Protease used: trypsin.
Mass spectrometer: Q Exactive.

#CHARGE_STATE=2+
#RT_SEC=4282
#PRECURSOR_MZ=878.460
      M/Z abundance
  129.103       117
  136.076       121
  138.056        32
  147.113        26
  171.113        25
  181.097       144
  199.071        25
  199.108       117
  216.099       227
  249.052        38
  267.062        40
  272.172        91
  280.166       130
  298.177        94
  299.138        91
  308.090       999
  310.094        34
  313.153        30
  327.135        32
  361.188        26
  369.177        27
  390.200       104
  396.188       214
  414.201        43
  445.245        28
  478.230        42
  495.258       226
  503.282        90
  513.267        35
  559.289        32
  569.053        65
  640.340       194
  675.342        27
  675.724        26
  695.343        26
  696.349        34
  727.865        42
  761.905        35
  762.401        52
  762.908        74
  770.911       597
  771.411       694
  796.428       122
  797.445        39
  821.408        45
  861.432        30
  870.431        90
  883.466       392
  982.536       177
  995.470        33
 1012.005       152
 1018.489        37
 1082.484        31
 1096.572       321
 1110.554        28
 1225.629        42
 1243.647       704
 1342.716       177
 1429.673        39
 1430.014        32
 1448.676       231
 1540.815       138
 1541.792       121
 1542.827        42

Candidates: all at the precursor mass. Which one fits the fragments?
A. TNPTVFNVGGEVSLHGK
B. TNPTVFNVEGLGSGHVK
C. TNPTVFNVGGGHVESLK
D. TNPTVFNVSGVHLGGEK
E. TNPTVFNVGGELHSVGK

D.

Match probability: 0.99
Ions assigned: y1-H2O (129.10); y1 (147.11); internal-LG (171.11); internal-PT-H2O (181.10); b2-NH3 (199.07); internal-PT (199.11); b2 (216.10); internal-PTV-H2O (280.17); internal-PTV (298.18); b3 (313.15); internal-VFN (361.19); y4 (390.20); b4-H2O (396.19); b4 (414.20); internal-PTVF (445.25); b5-H2O (495.26); y5 (503.28); b5 (513.27); internal-PTVFN (559.29); y6 (640.34); b13-NH3^2 (675.34); y15-H2O^2 (761.91); y15-NH3^2 (762.40); y15-NH3^2 isotope (762.91); y15^2 (770.91); y15^2 isotope (771.41); y8 (796.43); y9 (883.47); y10 (982.54); y11 (1096.57); y12-H2O (1225.63); y12 (1243.65); y13 (1342.72); y15 (1540.82)